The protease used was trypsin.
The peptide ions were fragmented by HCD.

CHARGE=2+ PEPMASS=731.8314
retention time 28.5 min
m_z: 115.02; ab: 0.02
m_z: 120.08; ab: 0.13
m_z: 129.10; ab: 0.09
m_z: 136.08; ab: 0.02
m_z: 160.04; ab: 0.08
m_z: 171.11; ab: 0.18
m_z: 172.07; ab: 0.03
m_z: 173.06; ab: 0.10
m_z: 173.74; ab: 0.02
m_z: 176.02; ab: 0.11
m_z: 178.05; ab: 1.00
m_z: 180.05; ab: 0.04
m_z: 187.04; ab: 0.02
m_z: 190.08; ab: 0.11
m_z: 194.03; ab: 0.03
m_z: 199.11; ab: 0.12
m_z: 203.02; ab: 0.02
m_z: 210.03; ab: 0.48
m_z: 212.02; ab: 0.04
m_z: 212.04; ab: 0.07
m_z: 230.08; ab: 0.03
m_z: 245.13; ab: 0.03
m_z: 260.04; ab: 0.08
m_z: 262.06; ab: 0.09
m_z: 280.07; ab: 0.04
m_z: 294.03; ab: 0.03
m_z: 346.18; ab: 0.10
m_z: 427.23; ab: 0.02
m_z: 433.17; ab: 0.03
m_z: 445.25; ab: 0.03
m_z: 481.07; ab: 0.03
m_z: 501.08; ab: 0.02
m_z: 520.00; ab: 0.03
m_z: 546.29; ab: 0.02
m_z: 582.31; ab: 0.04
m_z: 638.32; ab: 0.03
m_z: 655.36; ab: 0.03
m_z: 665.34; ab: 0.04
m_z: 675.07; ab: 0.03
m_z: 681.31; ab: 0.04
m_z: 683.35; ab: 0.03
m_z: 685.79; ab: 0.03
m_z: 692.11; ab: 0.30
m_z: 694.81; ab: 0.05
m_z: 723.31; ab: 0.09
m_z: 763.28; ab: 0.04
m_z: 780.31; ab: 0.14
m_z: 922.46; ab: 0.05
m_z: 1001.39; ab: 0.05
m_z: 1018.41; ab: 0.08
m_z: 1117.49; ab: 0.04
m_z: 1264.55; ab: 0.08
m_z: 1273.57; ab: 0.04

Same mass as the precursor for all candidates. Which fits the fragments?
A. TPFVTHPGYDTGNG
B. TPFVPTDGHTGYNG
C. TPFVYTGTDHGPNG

(A)

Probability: 99%
Matched peaks: immonium F = 120.08, immonium Y = 136.08, a2+ = 171.11, y2-H2O+ = 172.07, y2-NH3+ = 173.06, y2+ = 190.08, b2+ = 199.11, y3-NH3+ = 230.08, b3+ = 346.18, b4-H2O+ = 427.23, internal-PGYD = 433.17, b4+ = 445.25, b5+ = 546.29, a6+ = 655.36, b6-H2O+ = 665.34, y13++ = 681.31, b6+ = 683.35, b13-NH3++ = 685.79, precursor-NH3++ = 723.31, y8-NH3+ = 763.28, y8+ = 780.31, y10-NH3+ = 1001.39, y10+ = 1018.41, y11+ = 1117.49, y12+ = 1264.55, b12+ = 1273.57